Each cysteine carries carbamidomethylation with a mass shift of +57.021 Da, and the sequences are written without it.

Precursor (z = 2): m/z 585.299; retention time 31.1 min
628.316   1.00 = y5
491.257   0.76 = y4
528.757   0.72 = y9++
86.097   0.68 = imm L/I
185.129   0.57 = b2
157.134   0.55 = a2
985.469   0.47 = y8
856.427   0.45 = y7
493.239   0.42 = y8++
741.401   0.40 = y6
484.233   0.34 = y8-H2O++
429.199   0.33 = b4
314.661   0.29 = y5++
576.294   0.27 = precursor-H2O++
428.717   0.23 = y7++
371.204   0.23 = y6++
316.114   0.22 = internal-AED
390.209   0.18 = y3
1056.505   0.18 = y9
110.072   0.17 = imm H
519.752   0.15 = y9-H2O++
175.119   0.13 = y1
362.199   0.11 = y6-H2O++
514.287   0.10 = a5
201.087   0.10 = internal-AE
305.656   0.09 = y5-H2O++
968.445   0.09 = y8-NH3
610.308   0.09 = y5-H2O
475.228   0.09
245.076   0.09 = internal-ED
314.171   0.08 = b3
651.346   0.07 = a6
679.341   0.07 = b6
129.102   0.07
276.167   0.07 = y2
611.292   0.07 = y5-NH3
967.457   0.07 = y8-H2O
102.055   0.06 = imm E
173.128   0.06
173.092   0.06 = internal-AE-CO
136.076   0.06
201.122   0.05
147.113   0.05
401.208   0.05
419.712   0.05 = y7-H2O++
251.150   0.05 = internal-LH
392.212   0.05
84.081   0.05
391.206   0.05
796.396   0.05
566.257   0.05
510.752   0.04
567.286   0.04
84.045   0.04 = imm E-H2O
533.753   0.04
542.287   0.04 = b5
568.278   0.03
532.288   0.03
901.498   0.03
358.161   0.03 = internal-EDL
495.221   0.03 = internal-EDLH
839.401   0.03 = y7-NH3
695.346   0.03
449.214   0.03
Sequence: LAEDLHTNTR
P(correct): 99%
Calculated monoisotopic mass: 1168.5836 Da
Backbone bonds with an ion: 9 of 9
Source protein: Putative response regulator (PBR_0118, D8DXT5)
Location: 52-61
Precursor neutral mass: 1168.583 Da
Stretches of unproven order: none

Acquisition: Sample species: Segatella baroniae B14. The sample: strain: B14; material: cells; medium: M2-B. The enzyme used for digestion was trypsin. For these measurements the instrument was Q Exactive HF and fragmentation was done by HCD.